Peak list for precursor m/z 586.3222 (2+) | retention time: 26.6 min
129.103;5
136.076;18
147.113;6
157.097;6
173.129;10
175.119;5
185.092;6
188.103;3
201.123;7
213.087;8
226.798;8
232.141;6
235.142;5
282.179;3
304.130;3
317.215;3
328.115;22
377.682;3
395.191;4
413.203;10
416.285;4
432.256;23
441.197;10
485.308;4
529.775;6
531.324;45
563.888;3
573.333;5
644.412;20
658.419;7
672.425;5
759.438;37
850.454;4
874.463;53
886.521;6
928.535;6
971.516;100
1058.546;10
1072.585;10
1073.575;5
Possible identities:
1. ISPDDIVTVGR (0.99)
Molecular formula: C50H86N14O18; Calculated monoisotopic mass: 1170.6245 Da; Mass error: +4.6 ppm; Share of listed intensity explained: 78%; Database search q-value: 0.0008
Peak annotations: {"129.103": "int VG-CO", "157.097": "int VG", "173.129": "a2", "175.119": "y1", "185.092": "int SP", "201.123": "b2", "213.087": "int PD", "232.141": "y2", "328.115": "int PDD", "395.191": "b4-H2O", "413.203": "b4", "432.256": "y4", "441.197": "int PDDI", "529.775": "y10^2", "531.324": "y5", "644.412": "y6", "759.438": "y7", "874.463": "y8", "971.516": "y9", "1058.546": "y10"}

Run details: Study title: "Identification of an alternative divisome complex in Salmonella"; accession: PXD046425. The sample derives from Salmonella enterica subsp. enterica serovar Typhimurium str. SL1344. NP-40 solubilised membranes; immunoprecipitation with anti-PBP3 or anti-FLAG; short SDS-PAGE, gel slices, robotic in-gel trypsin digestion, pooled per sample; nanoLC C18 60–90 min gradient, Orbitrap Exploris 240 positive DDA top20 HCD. Sample details: strain: SL1344; material: membrane protein pull-down; genotype: deletion of PBP3SAL; medium: LB pH 4.6; time: mid-exponential phase; extract: NP-40 solubilised membrane proteins. Proteolysis was carried out with trypsin. Instrument for these spectra: Orbitrap Exploris 240.